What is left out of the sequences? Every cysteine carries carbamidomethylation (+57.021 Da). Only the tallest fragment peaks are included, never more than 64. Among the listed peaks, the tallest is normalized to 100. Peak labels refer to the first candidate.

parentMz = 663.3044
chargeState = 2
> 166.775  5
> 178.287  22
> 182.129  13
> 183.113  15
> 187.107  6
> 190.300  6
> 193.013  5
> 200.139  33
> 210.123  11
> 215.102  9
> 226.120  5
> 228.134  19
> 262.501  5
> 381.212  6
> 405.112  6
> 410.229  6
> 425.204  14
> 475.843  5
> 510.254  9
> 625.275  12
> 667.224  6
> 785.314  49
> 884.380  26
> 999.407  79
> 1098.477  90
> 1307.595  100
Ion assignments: 381.212: y3 +FSK, 510.254: y4 +E, 625.275: y5 +D, 785.314: y6 +C, 884.380: y7 +V, 999.407: y8 +D, 1098.477: y9 +V, 228.134: b2 +QV, 210.123: b2-H2O, 425.204: b4-NH3, 200.139: a2, 187.107: int. VD-CO, 215.102: int. VD
Rank 1: QVVDVCDEFSK
Est. probability: 0.99
Runners-up: none found
Molecular formula: C56H88N14O21S; Calculated monoisotopic mass: 1324.5969 Da; Precursor mass error: -2.0 ppm; Explained intensity: 65%; Bond coverage: 7 of 10; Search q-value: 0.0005; Measured neutral mass: 1324.594 Da; Residues the ladder does not order: Q1-V2, F9-K11

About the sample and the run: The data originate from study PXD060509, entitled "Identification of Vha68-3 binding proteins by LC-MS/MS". Species: Drosophila melanogaster. Sample conditions: strain: S2 cell line; material: cells; extract: anti-HA immunoprecipitate, in-gel digest. The enzyme used for digestion was trypsin. What were the spectra measured on? Orbitrap Fusion Lumos. These are deconvoluted peaks, so an ion of higher charge, the precursor included, can appear at its 1+ m/z.